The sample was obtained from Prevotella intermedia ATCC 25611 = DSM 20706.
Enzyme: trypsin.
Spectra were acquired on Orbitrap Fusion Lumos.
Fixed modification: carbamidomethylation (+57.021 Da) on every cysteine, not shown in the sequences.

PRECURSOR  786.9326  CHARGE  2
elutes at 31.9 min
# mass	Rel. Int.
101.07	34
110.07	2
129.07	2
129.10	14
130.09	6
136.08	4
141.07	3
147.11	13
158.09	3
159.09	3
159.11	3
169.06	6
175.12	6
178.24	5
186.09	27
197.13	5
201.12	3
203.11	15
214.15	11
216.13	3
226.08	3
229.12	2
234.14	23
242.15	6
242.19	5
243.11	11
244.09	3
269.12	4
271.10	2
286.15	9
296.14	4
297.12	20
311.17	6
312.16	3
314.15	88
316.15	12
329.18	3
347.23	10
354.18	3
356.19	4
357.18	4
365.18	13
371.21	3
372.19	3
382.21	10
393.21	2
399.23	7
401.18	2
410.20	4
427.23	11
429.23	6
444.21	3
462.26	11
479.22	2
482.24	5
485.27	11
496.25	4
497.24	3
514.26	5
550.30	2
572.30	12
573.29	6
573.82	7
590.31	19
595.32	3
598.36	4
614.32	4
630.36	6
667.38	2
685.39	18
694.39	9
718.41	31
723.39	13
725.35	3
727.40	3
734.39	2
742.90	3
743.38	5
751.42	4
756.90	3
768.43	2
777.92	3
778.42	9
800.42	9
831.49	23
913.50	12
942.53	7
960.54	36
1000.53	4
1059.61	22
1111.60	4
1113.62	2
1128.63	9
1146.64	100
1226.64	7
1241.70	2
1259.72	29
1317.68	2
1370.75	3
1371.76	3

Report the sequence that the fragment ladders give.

The neutral mass is 1571.851 Da for the 2+ precursor at m/z 786.9326.

Stepping through the y ions from the C-terminus, beginning from water plus a proton (19.018):
y1 147.11: +128.09 = K
y2 234.14: +87.03 = S
y3 347.23: +113.09 = L/I
y4 462.26: +115.03 = D
y5 590.31: +128.05 = Q
y6 718.41: +128.10 = K
y7 831.49: +113.08 = L/I
y8 960.54: +129.05 = E
y9 1059.61: +99.07 = V
y10 1146.64: +87.03 = S
y11 1259.72: +113.08 = L/I
Delta (MH+ - last y): 313.14 = an open gap

The b ions, taken from the N-terminus, build up from a proton (1.007):
b2 186.09: +185.08 = perhaps A + N, or G + Q (order unknown)
b3 314.15: +128.06 = Q
b4 427.23: +113.08 = L/I
b5 514.26: +87.03 = S
b ion 1111.60: +597.34 = an open gap
b ion 1226.64: +115.04 = D
Remainder from the last b ion to MH+ minus water: 328.21 = an open gap

So far the sequence reads <185.08>QLSVELKQDLSK, with masses in place of the unread parts. Leu and Ile weigh the same, so both are written L.

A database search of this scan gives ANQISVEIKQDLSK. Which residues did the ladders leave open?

The gap of 185.08 is AN, calculated 185.080.
Its calculated mass is 1571.852 Da, and the precursor gives 1571.851.

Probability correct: 99%
Ion assignments: 1146.64: y10, 314.15: b3, 960.54: y8, 101.07: immonium Q, 718.41: y6, 1259.72: y11, 186.09: b2, 831.49: y7, 234.14: y2, 1059.61: y9, 297.12: b3-NH3, 590.31: y5, 685.39: y12-H2O++, 129.10: y1-H2O, 147.11: y1, 316.15: int SVE, 572.30: y5-H2O, 427.23: b4, 485.27: int IKQD, 462.26: y4, 243.11: int NQ, 214.15: int QI-CO, 347.23: y3, 286.15: a3, 1128.63: y10-H2O, 778.42: prec-NH3++, 694.39: y12++, 573.82: y10++, 399.23: a4, 942.53: y8-H2O, 1226.64: b11, 429.23: int ISVE, 311.17: int QIS-H2O, 242.15: int QI, 130.09: y1-NH3, 630.36: y11++, 169.06: b2-NH3, 242.19: int IK, 514.26: b5, 296.14: b3-H2O, 1111.60: b10, 751.42: y13++, 356.19: int NQI, 357.18: int QDL, 410.20: b4-NH3, 496.25: b5-H2O, 1371.76: y12-NH3 isotope, 444.21: int QDLS, 216.13: y2-H2O, 725.35: b7-NH3, 372.19: int KQD, 201.12: int IS, 244.09: int QD, 742.90: y13-NH3++, 595.32: b6-H2O, 158.09: a2, 329.18: int QIS, 497.24: b5-NH3, 1370.75: y12-NH3, 229.12: int VE, 1241.70: y11-H2O